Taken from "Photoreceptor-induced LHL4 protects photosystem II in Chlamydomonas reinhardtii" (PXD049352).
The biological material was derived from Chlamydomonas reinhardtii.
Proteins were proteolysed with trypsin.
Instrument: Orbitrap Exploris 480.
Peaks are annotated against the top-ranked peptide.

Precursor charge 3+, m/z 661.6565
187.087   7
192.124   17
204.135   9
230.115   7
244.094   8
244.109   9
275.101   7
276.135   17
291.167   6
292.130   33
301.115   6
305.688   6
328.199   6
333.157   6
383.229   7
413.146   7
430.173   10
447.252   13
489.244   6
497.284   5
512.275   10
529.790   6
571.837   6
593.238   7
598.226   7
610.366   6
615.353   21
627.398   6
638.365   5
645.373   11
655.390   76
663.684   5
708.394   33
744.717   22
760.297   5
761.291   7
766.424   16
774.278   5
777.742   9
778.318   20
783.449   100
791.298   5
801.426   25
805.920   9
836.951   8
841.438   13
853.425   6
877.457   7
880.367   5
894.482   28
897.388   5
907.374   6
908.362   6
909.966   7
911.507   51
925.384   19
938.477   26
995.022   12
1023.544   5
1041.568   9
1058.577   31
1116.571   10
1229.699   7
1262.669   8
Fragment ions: no ion series assigned
Sequence: no confident match
Precursor neutral mass: 1981.948 Da